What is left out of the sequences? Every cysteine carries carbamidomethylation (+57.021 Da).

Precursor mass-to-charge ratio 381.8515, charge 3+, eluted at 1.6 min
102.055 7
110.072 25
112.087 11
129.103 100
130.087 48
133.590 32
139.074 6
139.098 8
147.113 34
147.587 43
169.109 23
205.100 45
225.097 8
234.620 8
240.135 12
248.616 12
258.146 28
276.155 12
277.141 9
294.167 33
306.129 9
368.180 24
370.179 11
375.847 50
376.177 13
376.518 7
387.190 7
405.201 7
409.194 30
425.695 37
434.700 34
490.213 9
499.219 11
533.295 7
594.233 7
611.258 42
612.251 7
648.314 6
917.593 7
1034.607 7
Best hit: RHDSDKEEK
Certainty: confident
Close rivals: none found
Mods: none
Formula: C45H74N16O19
Error: +0.9 ppm
Matched intensity: 86%
Source protein: M-phase phosphoprotein 8 (MPHOSPH8, Q99549)
Location: 422-430
Species: Homo sapiens
Measured neutral mass: 1142.533 Da
Order taken from the database: R1-H2
Explained peaks: E immonium (102.055) | H immonium (110.072) | R-NH3 immonium (112.087) | y1-H2O (129.103) | y1-NH3 (130.087) | b2-NH3²⁺ (139.074) | y1 (147.113) | b2²⁺ (147.587) | b3²⁺ (205.100) | b4²⁺ (248.616) | y2-H2O (258.146) | y2 (276.155) | b2-NH3 (277.141) | b2 (294.167) | b5²⁺ (306.129) | y6²⁺ (368.180) | b6²⁺ (370.179) | p-H2O³⁺ (375.847) | p-NH3³⁺ (376.177) | y3-H2O (387.190) | y3 (405.201) | b3 (409.194) | y7²⁺ (425.695) | b7²⁺ (434.700) | b8-H2O²⁺ (490.213) | b8²⁺ (499.219) | y4 (533.295) | b5-NH3 (594.233) | b5 (611.258) | y5 (648.314)

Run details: Taxonomy: Homo sapiens. The sample: material: cell line; strain: IGROV1CP. Digested with trypsin. Precursors were fragmented using HCD.